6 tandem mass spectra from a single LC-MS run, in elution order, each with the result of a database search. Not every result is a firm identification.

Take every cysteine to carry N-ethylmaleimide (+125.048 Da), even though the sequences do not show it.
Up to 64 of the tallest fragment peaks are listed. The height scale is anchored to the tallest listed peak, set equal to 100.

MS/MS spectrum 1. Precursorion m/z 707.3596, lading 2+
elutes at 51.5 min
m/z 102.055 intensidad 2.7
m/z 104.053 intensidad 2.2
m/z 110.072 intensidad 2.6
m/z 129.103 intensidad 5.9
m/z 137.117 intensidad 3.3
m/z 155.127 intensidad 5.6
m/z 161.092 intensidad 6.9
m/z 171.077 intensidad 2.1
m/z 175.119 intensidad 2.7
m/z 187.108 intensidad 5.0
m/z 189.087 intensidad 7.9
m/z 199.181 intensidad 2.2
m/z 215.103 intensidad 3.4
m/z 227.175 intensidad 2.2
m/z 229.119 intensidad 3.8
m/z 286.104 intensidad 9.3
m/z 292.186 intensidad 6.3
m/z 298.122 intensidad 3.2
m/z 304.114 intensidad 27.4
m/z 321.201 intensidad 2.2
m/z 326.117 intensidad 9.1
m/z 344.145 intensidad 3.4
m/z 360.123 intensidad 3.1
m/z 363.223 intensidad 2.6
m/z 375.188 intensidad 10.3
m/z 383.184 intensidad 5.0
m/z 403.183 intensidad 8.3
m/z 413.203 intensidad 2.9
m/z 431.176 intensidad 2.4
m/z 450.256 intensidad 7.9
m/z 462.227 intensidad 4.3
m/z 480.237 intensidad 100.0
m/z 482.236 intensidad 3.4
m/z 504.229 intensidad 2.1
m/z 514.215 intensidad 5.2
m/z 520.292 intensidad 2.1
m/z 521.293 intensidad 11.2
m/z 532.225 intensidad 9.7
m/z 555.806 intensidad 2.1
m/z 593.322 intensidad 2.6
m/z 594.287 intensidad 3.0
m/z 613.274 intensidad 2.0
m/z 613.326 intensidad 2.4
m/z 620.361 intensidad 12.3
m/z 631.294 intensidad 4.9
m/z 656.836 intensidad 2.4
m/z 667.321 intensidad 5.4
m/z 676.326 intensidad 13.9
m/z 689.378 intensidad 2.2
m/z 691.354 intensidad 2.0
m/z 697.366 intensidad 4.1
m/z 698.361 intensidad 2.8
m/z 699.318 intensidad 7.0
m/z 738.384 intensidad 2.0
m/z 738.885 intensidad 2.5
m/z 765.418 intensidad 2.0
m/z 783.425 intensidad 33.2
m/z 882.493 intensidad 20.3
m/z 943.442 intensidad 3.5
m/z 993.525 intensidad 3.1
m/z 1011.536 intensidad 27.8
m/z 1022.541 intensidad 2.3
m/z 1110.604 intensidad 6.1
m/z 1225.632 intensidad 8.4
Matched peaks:
immonium E 102.055
immonium H 110.072
y1-H2O 137.117
y1 155.127
a2 161.092
b2-H2O 171.077
int(DV-CO) 187.108
b2 189.087
int(DV) 215.103
int(VE) 229.119
b3-H2O 286.104
y2 292.186
b3 304.114
int(DVE) 344.145
y3 363.223
a4 375.188
b4 403.183
int(SDVE) 431.176
y4 450.256
a5 504.229
b5-H2O 514.215
y5 521.293
b5 532.225
y10^2 555.806
y11^2 613.326
y6 620.361
b6 631.294
y12^2 656.836
precursor-H2O^2 698.361
y7-H2O 765.418
y7 783.425
y8 882.493
y9-H2O 993.525
y9 1011.536
y10 1110.604
y11 1225.632
Peptide candidates: {"TSDVEVYVASAHK(+8.01)": 0.99}
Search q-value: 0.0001

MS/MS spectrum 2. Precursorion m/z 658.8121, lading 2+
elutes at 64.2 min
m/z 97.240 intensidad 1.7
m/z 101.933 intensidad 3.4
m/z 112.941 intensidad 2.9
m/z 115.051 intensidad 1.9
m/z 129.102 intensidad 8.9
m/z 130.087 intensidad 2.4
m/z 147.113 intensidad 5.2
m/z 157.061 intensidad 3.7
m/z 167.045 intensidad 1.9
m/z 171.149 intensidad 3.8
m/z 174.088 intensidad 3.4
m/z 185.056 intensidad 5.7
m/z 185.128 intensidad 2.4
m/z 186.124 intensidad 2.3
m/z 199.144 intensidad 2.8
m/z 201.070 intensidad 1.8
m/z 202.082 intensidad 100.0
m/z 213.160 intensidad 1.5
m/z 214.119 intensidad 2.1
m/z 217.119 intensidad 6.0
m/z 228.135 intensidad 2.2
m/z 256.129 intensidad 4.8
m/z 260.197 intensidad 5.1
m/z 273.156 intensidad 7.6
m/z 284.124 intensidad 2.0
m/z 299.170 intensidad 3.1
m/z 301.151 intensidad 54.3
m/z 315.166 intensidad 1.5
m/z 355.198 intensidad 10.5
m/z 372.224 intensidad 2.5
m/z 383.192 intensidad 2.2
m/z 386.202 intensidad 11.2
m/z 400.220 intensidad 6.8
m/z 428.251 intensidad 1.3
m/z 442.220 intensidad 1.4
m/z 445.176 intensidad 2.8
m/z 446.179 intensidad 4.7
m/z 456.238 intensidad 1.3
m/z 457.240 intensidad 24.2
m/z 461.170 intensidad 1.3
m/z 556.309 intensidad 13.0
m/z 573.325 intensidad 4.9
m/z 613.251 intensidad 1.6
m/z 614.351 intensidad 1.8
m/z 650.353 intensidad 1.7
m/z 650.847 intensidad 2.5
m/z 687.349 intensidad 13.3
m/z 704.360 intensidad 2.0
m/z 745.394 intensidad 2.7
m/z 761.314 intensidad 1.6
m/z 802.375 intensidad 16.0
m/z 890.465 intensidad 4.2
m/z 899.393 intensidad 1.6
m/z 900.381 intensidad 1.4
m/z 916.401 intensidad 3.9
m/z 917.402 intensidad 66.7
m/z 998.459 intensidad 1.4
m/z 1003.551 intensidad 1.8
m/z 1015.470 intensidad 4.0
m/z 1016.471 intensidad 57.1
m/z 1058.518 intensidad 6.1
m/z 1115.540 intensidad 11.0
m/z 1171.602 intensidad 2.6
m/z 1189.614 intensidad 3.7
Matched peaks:
int(VV-CO) 171.149
a2 174.088
b2-NH3 185.056
y1 185.128
int(NV-CO) 186.124
int(VV) 199.144
b2 202.082
int(NV) 214.119
a3 273.156
b3-NH3 284.124
y2 299.170
b3 301.151
a4 372.224
b4-NH3 383.192
y3 386.202
b4 400.220
y4 457.240
int(VDDM) 461.170
y5 556.309
b6-NH3 613.251
y6 687.349
b7 761.314
y7 802.375
y8-H2O 899.393
y8-NH3 900.381
y8 917.402
y9-H2O 998.459
y9 1016.471
y10 1115.540
Peptide candidates: {"SNVVDDMVASNR(+10.01)": 0.99}
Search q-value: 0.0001

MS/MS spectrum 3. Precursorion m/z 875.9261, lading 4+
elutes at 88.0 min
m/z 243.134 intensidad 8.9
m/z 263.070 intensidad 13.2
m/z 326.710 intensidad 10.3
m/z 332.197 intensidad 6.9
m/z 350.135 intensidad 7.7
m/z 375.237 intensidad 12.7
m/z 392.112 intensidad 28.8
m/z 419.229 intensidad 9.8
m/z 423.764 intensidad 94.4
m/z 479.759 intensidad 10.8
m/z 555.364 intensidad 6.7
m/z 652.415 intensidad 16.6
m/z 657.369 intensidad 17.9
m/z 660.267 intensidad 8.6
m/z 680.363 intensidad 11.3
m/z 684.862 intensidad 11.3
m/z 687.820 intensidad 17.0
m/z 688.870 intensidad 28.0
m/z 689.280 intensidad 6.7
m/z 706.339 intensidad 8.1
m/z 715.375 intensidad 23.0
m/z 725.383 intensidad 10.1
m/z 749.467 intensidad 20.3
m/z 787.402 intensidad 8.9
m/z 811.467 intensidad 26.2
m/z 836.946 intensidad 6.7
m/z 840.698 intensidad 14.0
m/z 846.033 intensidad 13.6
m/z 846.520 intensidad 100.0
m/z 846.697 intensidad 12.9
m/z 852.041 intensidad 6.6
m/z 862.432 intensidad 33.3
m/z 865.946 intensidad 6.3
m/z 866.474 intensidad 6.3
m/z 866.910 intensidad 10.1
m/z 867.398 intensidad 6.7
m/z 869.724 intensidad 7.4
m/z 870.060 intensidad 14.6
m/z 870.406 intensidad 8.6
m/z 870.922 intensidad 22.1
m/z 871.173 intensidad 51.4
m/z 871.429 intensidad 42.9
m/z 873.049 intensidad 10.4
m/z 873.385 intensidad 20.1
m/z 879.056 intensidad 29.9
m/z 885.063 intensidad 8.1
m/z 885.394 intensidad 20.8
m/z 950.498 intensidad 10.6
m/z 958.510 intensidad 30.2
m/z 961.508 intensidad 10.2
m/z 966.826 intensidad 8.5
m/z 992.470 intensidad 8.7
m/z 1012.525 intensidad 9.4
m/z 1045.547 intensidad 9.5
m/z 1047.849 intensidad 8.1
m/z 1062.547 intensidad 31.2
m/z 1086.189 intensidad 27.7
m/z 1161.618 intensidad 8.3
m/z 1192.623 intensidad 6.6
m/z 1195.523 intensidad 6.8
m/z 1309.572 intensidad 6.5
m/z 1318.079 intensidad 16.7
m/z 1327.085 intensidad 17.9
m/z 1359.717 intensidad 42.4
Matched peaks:
b2 243.134
y6^2 326.710
y7^2 375.237
y8^2 423.764
y5 555.364
y6 652.415
y7 749.467
y8 846.520
b21^3 852.041
precursor-H2O^4 870.922
precursor-NH3^4 871.173
precursor-NH3^4 isotope 871.429
b22^3 885.063
b22^3 isotope 885.394
y27^3 1047.849
y28^3 1086.189
b22-H2O^2 1318.079
b22^2 1327.085
Peptide candidates: {"EIDDEDEEKYRPPPAHHNM(+15.99)FSVPPPPILGR with an M+2 precursor": 0.55}

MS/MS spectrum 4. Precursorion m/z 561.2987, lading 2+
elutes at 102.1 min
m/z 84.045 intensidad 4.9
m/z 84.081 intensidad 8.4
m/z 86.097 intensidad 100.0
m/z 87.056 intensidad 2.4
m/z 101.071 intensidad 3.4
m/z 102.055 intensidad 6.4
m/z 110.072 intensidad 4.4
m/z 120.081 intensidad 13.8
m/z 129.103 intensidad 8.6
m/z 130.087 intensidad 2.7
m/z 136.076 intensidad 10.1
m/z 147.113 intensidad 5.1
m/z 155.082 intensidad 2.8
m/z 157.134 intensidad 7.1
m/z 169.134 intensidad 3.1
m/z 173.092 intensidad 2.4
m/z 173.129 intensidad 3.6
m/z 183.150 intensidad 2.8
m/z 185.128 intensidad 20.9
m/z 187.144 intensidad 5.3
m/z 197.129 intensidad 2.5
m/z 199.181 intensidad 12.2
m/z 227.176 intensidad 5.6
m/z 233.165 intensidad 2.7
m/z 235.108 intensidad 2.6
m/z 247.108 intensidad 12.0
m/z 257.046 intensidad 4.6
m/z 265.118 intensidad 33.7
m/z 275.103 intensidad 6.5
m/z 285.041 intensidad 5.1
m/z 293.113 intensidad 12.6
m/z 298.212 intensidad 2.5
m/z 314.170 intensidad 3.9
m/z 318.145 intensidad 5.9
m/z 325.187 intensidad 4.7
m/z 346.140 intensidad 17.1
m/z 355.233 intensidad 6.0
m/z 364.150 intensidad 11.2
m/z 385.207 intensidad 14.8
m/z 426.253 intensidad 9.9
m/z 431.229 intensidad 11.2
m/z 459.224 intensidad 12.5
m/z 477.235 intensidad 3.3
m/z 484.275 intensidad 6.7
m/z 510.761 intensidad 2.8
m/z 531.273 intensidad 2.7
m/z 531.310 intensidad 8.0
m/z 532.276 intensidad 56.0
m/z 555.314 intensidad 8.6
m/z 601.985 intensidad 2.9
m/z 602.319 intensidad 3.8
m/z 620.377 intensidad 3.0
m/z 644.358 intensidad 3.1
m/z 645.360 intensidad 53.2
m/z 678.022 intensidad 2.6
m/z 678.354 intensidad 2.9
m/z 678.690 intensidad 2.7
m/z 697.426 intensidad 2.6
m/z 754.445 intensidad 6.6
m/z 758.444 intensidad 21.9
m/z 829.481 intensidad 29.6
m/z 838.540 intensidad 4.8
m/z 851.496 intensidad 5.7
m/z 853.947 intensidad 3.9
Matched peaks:
immonium E-H2O 84.045
immonium L/I 86.097
a1 102.055
immonium F 120.081
immonium Y 136.076
y1 185.128
int(LL-CO) 199.181
int(LL) 227.176
int(YA) 235.108
a2 265.118
b2-H2O 275.103
b2 293.113
int(ALL) 298.212
y2 314.170
b3-H2O 346.140
b3 364.150
y3 385.207
b4-H2O 459.224
b4 477.235
y4 532.276
y5 645.360
y6 758.444
y7 829.481
Peptide candidates: {"EYALLFAER(+10.01)": 0.99}
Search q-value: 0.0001

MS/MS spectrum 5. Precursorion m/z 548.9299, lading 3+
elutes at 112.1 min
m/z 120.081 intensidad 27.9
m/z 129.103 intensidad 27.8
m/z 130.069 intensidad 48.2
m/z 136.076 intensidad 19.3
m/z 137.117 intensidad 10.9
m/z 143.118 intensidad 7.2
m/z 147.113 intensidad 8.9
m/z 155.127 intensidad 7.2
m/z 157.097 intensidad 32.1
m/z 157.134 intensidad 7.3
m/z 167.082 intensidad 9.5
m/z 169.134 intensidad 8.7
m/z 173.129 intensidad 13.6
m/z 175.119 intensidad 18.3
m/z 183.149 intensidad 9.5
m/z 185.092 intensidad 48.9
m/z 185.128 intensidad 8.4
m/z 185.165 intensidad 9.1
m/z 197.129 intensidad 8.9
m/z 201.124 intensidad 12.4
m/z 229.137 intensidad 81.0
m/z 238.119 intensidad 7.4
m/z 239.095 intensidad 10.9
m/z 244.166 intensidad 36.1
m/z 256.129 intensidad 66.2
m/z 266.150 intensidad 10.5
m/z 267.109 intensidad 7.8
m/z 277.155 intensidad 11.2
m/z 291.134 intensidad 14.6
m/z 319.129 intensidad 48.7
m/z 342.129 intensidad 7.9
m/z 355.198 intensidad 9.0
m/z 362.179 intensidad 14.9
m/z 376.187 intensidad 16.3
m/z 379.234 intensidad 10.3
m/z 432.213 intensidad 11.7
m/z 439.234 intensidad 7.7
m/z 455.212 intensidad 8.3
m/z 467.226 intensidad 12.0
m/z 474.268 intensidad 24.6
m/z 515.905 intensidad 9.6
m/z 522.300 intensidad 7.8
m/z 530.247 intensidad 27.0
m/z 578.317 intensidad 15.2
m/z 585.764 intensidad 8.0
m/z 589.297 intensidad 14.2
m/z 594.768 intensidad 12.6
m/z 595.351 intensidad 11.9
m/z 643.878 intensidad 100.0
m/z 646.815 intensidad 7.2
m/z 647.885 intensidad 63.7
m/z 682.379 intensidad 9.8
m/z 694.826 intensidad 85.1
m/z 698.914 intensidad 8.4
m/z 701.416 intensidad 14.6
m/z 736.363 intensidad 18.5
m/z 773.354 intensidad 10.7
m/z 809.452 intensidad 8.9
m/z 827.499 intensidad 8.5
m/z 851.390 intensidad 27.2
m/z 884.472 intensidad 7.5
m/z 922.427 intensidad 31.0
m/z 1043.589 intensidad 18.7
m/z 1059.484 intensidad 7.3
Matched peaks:
immonium F 120.081
y1 175.119
a2 229.137
b6^2 362.179
b4-H2O 439.234
b8^2 455.212
int(SIEH) 467.226
y4 474.268
y9^2 530.247
y10-H2O^2 585.764
y5 589.297
y10^2 594.768
y12^2 694.826
y6 736.363
y7 851.390
y8 922.427
y9 1059.484
Peptide candidates: {"(+26.02)-VMSIEHADFDGIER": 0.75}

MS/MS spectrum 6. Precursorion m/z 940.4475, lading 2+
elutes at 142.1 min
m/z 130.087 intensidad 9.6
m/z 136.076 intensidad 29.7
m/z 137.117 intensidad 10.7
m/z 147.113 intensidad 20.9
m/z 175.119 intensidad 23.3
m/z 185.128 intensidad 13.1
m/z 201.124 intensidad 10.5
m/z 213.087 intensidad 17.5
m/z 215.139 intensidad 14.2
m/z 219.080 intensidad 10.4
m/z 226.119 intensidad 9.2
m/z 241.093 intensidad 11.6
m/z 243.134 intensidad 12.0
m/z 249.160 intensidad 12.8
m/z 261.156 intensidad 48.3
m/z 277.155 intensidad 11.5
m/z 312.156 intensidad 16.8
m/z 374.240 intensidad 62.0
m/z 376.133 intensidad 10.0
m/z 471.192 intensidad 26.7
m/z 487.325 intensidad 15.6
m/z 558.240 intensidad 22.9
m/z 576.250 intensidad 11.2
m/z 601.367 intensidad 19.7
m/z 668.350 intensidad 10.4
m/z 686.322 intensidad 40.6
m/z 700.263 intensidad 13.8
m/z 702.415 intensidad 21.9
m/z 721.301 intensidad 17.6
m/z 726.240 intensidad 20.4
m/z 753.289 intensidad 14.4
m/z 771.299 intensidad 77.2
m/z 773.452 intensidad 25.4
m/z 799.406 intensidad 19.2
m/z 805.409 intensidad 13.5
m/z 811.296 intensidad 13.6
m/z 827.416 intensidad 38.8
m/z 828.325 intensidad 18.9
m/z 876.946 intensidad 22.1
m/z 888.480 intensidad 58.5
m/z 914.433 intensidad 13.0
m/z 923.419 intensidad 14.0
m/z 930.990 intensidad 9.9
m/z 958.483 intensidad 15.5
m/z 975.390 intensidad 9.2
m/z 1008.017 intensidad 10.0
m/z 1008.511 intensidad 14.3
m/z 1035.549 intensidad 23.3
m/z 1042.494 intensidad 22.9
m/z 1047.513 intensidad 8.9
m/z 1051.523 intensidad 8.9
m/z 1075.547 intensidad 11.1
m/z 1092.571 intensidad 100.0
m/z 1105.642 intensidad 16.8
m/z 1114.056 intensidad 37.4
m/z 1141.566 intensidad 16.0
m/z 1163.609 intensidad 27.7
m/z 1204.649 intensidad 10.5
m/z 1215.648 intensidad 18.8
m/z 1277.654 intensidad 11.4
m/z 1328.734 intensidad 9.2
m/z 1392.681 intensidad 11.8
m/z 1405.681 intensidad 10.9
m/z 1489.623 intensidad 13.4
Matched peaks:
immonium Y 136.076
y1 175.119
b2 376.133
b4-H2O 558.240
b4 576.250
y6 686.322
b5-H2O 721.301
y7 799.406
y8 914.433
y9 1042.494
y10 1141.566
y12 1405.681
Peptide candidates: {"CFVTYVQDLPNGNER": 0.90}
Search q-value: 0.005

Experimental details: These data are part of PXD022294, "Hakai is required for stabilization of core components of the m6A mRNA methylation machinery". Sample: Drosophila melanogaster. The protease used was trypsin. Spectra were recorded on Q Exactive Plus using HCD fragmentation.